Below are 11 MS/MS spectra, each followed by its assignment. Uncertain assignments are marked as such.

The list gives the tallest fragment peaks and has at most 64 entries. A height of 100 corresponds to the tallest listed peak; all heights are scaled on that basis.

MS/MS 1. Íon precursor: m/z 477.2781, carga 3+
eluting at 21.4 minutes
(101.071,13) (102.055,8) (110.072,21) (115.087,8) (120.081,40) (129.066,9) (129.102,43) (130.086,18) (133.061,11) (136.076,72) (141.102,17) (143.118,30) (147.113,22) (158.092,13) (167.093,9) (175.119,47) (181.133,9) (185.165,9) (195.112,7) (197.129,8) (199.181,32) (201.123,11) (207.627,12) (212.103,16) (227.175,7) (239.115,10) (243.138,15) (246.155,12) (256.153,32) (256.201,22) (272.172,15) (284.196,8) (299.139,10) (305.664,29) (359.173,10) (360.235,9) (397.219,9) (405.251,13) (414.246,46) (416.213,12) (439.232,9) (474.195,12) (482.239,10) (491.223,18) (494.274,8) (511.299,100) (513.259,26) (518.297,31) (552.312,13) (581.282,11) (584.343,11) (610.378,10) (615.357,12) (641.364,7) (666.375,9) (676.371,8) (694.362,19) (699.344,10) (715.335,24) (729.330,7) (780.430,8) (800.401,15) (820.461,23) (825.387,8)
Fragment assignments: 175.12 = y_1, 246.16 = y_2, 414.25 = y_4, 207.63 = y_4^2, 511.30 = y_5, 256.15 = y_5^2, 416.21 = b_3, 305.66 = b_5^2, 820.46 = b_7, 158.09 = y_1-NH3, 397.22 = y_4-NH3, 494.27 = y_5-NH3, 405.25 = internal PPPL
Matches: {"KE[Carbamidomethyl]TPPPLVPPAAR": "65%", "something unlisted": "35%"}
Precursor neutral mass: 1428.812 Da

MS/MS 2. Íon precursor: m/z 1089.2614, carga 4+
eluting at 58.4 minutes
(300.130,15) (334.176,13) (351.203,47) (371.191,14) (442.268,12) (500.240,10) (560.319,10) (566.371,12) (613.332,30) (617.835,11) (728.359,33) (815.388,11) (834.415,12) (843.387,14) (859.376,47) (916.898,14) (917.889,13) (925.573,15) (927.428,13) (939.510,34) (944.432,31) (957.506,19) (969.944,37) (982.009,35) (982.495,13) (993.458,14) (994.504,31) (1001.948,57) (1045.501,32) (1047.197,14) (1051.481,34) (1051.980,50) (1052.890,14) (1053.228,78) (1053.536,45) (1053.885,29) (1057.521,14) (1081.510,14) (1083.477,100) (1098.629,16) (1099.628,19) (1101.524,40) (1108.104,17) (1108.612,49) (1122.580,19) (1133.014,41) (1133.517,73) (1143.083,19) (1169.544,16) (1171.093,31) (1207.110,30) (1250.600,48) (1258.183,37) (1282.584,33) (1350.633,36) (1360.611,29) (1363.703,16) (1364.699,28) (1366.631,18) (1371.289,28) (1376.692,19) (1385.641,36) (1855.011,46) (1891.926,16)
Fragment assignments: 351.20 = y_3, 728.36 = y_6, 843.39 = y_7, 1385.64 = y_12, 859.38 = y_15^2, 916.90 = y_16^2, 1001.95 = y_18^2, 1083.48 = y_19^2, 1133.01 = y_20^2, 1282.58 = y_23^2, 1360.61 = y_25^2, 1371.29 = y_37^3, 371.19 = b_3, 500.24 = b_4, 815.39 = b_7, 944.43 = b_8, 1057.52 = b_9, 334.18 = y_3-NH3, 969.94 = y_18-CH4SO^2, 1051.48 = y_19-CH4SO^2, 300.13 = internal NNA, 442.27 = internal ELAK, 1051.98 = y_19-CH4SO^2 13C, 1133.52 = y_20^2 13C
Matches: {"LQEESDLELAKETFGVNNAVYGIDAM[Oxidation]NPSSRDDFTEFGK isolated at M+1": "75%", "LQEESDLELAKETFGVN[Deamidated]NAVYGIDAM[Oxidation]NPSSRDDFTEFGK": "5%", "something unlisted": "20%"}
Precursor neutral mass: 4353.016 Da (M+1 peak)

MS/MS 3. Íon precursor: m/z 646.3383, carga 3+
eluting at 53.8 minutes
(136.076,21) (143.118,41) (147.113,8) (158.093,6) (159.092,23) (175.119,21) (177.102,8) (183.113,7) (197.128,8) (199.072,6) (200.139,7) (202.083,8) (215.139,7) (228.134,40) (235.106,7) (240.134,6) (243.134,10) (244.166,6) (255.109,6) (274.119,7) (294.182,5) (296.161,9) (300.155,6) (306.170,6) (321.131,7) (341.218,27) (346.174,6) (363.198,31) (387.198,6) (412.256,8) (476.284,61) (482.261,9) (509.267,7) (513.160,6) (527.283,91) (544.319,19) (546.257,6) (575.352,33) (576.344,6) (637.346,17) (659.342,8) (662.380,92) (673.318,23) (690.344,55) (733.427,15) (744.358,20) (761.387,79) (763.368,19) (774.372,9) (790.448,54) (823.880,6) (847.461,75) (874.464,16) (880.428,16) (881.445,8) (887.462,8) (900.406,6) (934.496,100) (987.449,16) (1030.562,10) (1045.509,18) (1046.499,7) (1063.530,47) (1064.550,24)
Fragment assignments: 175.12 = y_1, 363.20 = y_3, 476.28 = y_4, 575.35 = y_5, 662.38 = y_6, 733.43 = y_7, 790.45 = y_8, 847.46 = y_9, 934.50 = y_10, 1063.53 = y_11, 763.37 = y_15^2, 228.13 = b_2, 341.22 = b_3, 412.26 = b_4, 527.28 = b_5, 690.34 = b_6, 761.39 = b_7, 874.46 = b_8, 158.09 = y_1-NH3, 346.17 = y_3-NH3, 1045.51 = y_11-H2O, 1046.50 = y_11-NH3, 509.27 = b_5-H2O, 143.12 = a_1, 200.14 = a_2, 202.08 = internal SGG, 215.14 = internal LE-CO, 235.11 = internal YA, 243.13 = internal LE, 300.16 = internal LAD, 136.08 = Imm-Y
Matches: {"[Carbamidomethyl]-IGLADYALESGGASVISTR": "70%", "something unlisted": "30%"}
Precursor neutral mass: 1935.993 Da

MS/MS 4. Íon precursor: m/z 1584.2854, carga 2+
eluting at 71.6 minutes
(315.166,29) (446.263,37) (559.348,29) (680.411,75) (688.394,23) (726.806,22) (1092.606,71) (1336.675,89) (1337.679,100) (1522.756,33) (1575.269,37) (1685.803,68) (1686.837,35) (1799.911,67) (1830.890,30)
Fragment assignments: 446.26 = y_4, 559.35 = y_5, 688.39 = y_6, 680.41 = b_6, 1092.61 = b_10, 1336.68 = b_12, 1522.76 = b_13, 315.17 = y_3-H2O, 1337.68 = b_12 13C
Matches: {"RPVVVEPISDEDWYLFC[Carbamidomethyl]GDTVEILEGK isolated at M+2": "90%"}
Intensity explained: 65%
Backbone bonds with an ion: 7 of 26
Precursor neutral mass: 3166.556 Da (M+2 peak)

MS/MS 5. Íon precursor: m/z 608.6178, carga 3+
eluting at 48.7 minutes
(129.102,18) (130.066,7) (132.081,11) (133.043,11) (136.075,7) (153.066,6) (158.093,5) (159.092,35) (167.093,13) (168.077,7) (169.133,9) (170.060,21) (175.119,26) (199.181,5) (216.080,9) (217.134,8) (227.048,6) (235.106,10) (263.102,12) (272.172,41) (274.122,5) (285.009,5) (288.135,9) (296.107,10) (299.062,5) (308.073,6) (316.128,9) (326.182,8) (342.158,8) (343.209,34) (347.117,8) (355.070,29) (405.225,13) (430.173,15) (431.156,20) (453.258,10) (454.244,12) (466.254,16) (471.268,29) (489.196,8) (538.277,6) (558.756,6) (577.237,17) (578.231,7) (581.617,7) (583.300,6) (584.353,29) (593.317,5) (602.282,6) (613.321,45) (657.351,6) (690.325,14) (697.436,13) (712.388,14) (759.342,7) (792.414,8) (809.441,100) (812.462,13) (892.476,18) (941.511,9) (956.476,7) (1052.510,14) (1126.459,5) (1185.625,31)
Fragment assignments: 175.12 = y_1, 272.17 = y_2, 466.25 = y_3, 613.32 = y_4, 712.39 = y_5, 809.44 = y_6, 405.23 = y_6^2, 956.48 = y_7, 558.76 = y_8^2, 792.41 = y_6-NH3, 892.48 = y_7-CH4SO, 1052.51 = y_8-CH4SO, 168.08 = b_2-H2O, 316.13 = b_3-NH3, 430.17 = b_4-H2O, 431.16 = b_4-NH3, 577.24 = b_5-H2O, 690.33 = b_6-H2O, 158.09 = a_2, 235.11 = internal FD-CO, 263.10 = internal FD, 274.12 = internal LC[Carbamidomethyl], 308.07 = internal C[Carbamidomethyl]M[Oxidation], 342.16 = internal FH[Carbamidomethyl], 538.28 = internal PVFH[Carbamidomethyl], 133.04 = Imm-C(cam)
Matches: {"QGFDFLC[Carbamidomethyl]M[Oxidation]PVFH[Carbamidomethyl]PR": "90%"}
Intensity explained: 49%
Backbone bonds with an ion: 8 of 13
Precursor neutral mass: 1822.832 Da

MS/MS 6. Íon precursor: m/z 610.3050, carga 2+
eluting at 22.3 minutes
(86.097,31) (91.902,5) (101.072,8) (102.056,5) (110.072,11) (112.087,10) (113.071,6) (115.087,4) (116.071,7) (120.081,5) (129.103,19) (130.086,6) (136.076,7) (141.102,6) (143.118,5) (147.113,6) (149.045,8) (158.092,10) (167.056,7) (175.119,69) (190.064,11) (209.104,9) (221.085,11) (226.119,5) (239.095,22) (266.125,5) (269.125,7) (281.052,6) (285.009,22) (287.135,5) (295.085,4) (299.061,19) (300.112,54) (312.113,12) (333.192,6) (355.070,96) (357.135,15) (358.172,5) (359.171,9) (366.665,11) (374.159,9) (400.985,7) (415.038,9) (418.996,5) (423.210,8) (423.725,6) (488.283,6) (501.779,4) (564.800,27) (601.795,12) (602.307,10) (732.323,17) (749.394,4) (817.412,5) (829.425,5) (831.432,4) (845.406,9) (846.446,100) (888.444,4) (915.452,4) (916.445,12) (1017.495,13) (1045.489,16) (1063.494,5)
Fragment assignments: 175.12 = y_1, 488.28 = y_4, 749.39 = y_6, 846.45 = y_7, 423.73 = y_7^2, 501.78 = y_8^2, 374.16 = b_2, 732.32 = b_5, 366.67 = b_5^2, 845.41 = b_6, 423.21 = b_6^2, 916.45 = b_7, 1045.49 = b_8, 158.09 = y_1-NH3, 287.14 = y_2-NH3, 358.17 = y_3-NH3, 829.43 = y_7-NH3, 357.14 = b_2-NH3, 190.06 = a_1, 817.41 = a_6, 888.44 = a_7, 1017.50 = a_8, 601.80 = prec-NH3^2, 359.17 = internal PFN, 86.10 = Imm-L/I, 102.06 = Imm-E, 112.09 = Imm-R-NH3, 120.08 = Imm-F
Matches: {"[Carbamidomethyl]-C[Carbamidomethyl]RPFNLAER": "85%", "something unlisted": "15%"}
Intensity explained: 48%
Backbone bonds with an ion: 7 of 8
Precursor neutral mass: 1218.595 Da

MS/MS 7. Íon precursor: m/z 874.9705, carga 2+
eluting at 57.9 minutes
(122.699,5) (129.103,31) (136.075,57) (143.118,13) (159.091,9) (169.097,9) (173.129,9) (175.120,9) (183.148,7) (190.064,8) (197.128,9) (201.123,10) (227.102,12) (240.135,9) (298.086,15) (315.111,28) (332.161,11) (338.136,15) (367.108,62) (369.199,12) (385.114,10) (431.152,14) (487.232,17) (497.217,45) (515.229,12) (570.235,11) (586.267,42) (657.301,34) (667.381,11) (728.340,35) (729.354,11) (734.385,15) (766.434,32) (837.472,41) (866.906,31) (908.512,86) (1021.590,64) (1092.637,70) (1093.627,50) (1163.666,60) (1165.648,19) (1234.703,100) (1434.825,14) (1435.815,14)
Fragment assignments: 175.12 = y_1, 369.20 = y_3, 766.43 = y_7, 837.47 = y_8, 908.51 = y_9, 1021.59 = y_10, 1092.64 = y_11, 1163.67 = y_12, 1234.70 = y_13, 1434.83 = y_15, 315.11 = b_2, 515.23 = b_4, 586.27 = b_5, 657.30 = b_6, 728.34 = b_7, 497.22 = b_4-H2O, 190.06 = a_1, 487.23 = a_4, 173.13 = internal SI-CO, 201.12 = internal SI
Matches: {"[Carbamidomethyl]-C[Carbamidomethyl]PSIAAAIAAVNALHGR": "50%", "something unlisted": "50%"}
Precursor neutral mass: 1747.926 Da

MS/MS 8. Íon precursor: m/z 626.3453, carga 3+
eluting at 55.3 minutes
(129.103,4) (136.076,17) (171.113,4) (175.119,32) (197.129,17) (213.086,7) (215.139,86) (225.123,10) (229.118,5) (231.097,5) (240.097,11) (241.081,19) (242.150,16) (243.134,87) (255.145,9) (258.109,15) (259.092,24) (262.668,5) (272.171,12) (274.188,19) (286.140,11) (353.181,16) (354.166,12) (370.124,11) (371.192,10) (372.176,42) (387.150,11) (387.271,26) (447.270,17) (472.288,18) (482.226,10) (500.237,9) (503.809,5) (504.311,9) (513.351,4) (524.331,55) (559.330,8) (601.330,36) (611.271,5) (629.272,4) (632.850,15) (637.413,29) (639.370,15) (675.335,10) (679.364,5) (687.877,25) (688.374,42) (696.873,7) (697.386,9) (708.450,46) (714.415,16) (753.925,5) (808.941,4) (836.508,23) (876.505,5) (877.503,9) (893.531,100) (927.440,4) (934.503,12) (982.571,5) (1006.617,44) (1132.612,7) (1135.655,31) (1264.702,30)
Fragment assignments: 175.12 = y_1, 1264.70 = y_10, 632.85 = y_10^2, 243.13 = b_2, 372.18 = b_3, 934.50 = b_8, 688.37 = y_11-NH3^2, 808.94 = y_13-H2O^2, 225.12 = b_2-H2O, 354.17 = b_3-H2O, 215.14 = a_2, 353.18 = internal EIQ-H2O, 371.19 = internal EIQ
Matches: {"EIEIQAHLHH[Carbamidomethyl]PNILR": "15%", "EIEIQAHLH[Carbamidomethyl]HPNILR": "15%", "EIEIQAH[Carbamidomethyl]LHHPNILR": "5%", "something unlisted": "65%"}
Precursor neutral mass: 1876.014 Da

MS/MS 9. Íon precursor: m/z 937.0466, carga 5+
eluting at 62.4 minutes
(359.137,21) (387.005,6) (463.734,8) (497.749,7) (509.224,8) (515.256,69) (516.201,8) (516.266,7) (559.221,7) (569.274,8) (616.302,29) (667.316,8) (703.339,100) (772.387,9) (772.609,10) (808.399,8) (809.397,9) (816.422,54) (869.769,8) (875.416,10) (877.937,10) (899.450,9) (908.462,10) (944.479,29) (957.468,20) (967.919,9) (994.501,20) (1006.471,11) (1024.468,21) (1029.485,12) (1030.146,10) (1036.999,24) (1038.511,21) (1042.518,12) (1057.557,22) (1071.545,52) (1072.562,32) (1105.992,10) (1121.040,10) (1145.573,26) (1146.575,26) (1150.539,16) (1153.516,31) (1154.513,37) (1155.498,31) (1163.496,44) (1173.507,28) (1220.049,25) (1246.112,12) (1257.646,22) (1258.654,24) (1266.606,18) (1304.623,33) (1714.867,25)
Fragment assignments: 515.26 = y_4, 616.30 = y_5, 703.34 = y_6, 816.42 = y_7, 944.48 = y_8, 1057.56 = y_9, 1304.62 = y_11, 1714.87 = y_15, 908.46 = y_16^2, 1037.00 = y_18^2, 1121.04 = y_20^2, 1173.51 = b_10, 967.92 = b_16^2, 1024.47 = b_17^2, 1105.99 = b_18^2, 1163.50 = b_19^2, 1220.05 = b_20^2, 463.73 = y_8-H2O^2, 899.45 = y_16-H2O^2, 1155.50 = b_10-H2O, 1154.51 = b_19-H2O^2, 359.14 = internal PC[Carbamidomethyl]T, 569.27 = internal PC[Carbamidomethyl]TPL
Matches: {"EWGNKPSDC[Carbamidomethyl]VPYKDEELYDLPAPC[Carbamidomethyl]TPLSLSC[Carbamidomethyl]LQLSTPENR isolated at M+2": "90%"}
Intensity explained: 58%
Backbone bonds with an ion: 16 of 39
Precursor neutral mass: 4680.197 Da (M+2 peak)

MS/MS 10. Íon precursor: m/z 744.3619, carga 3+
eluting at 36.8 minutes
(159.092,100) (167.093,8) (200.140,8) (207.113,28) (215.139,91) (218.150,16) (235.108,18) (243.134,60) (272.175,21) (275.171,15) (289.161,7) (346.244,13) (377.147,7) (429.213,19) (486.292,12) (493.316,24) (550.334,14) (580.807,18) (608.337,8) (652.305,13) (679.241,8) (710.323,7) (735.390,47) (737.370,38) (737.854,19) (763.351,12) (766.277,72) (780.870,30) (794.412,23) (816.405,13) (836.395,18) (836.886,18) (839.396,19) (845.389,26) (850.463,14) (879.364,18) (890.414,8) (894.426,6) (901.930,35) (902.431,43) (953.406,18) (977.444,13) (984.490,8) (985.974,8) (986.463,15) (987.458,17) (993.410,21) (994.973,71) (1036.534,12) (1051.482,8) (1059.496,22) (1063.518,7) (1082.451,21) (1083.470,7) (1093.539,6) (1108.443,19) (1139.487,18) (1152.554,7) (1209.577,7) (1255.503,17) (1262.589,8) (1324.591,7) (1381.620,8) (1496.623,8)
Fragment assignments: 218.15 = y_2, 346.24 = y_3, 493.32 = y_4, 608.34 = y_5, 737.37 = y_6, 850.46 = y_7, 1036.53 = y_9, 780.87 = y_13^2, 845.39 = y_14^2, 901.93 = y_15^2, 994.97 = y_16^2, 1059.50 = y_17^2, 243.13 = b_2, 429.21 = b_3, 1381.62 = b_11, 200.14 = y_2-H2O, 1262.59 = y_11-NH3, 836.40 = y_14-H2O^2, 836.89 = y_14-NH3^2, 985.97 = y_16-H2O^2, 986.46 = y_16-NH3^2, 215.14 = a_2, 159.09 = Imm-W, 902.43 = y_15^2 13C
Matches: {"IEWLESH[Carbamidomethyl]QDADIEDFKAK": "65%", "something unlisted": "35%"}
Precursor neutral mass: 2230.064 Da

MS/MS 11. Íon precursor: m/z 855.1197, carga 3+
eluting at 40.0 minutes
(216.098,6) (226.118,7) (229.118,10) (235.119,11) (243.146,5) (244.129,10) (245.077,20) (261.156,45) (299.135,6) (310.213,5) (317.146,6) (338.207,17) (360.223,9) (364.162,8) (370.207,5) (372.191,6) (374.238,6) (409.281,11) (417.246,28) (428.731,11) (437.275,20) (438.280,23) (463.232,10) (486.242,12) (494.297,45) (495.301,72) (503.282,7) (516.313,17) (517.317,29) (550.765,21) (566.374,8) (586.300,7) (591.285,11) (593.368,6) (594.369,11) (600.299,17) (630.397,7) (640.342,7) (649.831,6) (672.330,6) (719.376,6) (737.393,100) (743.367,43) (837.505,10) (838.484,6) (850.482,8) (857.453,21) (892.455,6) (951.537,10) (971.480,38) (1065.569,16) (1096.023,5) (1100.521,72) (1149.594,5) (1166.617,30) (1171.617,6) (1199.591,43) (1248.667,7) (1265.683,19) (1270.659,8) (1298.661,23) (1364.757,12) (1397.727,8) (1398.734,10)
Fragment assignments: 374.24 = y_3, 503.28 = y_4, 640.34 = y_5, 737.39 = y_6, 850.48 = y_7, 1065.57 = y_9, 1166.62 = y_10, 1265.68 = y_11, 1364.76 = y_12, 672.33 = b_5, 743.37 = b_6, 372.19 = b_6^2, 428.73 = b_7^2, 971.48 = b_8, 486.24 = b_8^2, 1100.52 = b_9, 550.77 = b_9^2, 1199.59 = b_10, 600.30 = b_10^2, 1298.66 = b_11, 649.83 = b_11^2, 1397.73 = b_12, 719.38 = y_6-H2O, 1149.59 = y_10-NH3, 1248.67 = y_11-NH3, 1270.66 = a_11, 216.10 = internal TN, 229.12 = internal ID, 235.12 = internal PH, 245.08 = internal DE, 299.14 = internal TNT-H2O, 317.15 = internal TNT, 364.16 = internal PHE, 463.23 = internal PHEV, 591.29 = internal PHEVQ, 1398.73 = b_12 13C
Matches: {"RIEE[Carbamidomethyl]SAIDEVVVTNTIPHEVQK": "25%", "RIE[Carbamidomethyl]ESAIDEVVVTNTIPHEVQK": "20%", "[Carbamidomethyl]-RIEESAIDEVVVTNTIPHEVQK": "15%", "something unlisted": "40%"}
Precursor neutral mass: 2562.337 Da

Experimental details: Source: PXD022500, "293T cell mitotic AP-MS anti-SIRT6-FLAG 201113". The biological material was derived from Homo sapiens. The sample: strain: HEK293T; material: cells; treatment: paclitaxel (mitotic arrest); time: mitosis; medium: DMEM with 10% fetal bovine serum; extract: anti-FLAG immunoprecipitation, in-gel digest. Proteolysis: trypsin. Acquisition: HCD on Q Exactive HF.